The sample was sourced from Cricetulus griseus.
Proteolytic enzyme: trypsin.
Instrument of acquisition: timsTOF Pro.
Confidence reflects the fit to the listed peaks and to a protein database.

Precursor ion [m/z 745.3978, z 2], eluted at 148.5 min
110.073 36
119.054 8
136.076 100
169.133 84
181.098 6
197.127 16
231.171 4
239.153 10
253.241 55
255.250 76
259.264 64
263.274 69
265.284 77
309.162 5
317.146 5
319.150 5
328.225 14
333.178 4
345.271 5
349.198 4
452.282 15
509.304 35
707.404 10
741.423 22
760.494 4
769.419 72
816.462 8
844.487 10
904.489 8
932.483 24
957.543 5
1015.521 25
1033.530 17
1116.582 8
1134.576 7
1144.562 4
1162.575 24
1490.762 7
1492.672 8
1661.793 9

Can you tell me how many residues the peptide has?
It contains 10 residues.

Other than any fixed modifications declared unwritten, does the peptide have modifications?
Yes, record a TMTpro tag on the N-terminus.

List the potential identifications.
(+304.21)-FGPYYTEPVI
Estimated confidence: very strong, 99%

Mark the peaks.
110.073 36 unassigned
119.054 8 unassigned
136.076 100 immonium Y
169.133 84 unassigned
181.098 6 unassigned
197.127 16 unassigned
231.171 4 y2+
239.153 10 unassigned
253.241 55 unassigned
255.250 76 unassigned
259.264 64 unassigned
263.274 69 unassigned
265.284 77 unassigned
309.162 5 unassigned
317.146 5 unassigned
319.150 5 unassigned
328.225 14 y3+
333.178 4 unassigned
345.271 5 unassigned
349.198 4 unassigned
452.282 15 b1+
509.304 35 b2+
707.404 10 unassigned
741.423 22 a4+
760.494 4 unassigned
769.419 72 b4+
816.462 8 unassigned
844.487 10 unassigned
904.489 8 a5+
932.483 24 b5+
957.543 5 unassigned
1015.521 25 b6-H2O+
1033.530 17 b6+
1116.582 8 unassigned
1134.576 7 a7+
1144.562 4 b7-H2O+
1162.575 24 b7+
1490.762 7 unassigned
1492.672 8 unassigned
1661.793 9 unassigned

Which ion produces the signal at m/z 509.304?
At m/z 509.304: b2+, corresponding to the first 2 residues (FG), charge 1+.

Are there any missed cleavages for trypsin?
Count: 0.

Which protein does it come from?
Proteasome subunit beta (Psmb3, A0A3L7HBQ0), residues 100 to 109; it is shared, with other genes numbering 3.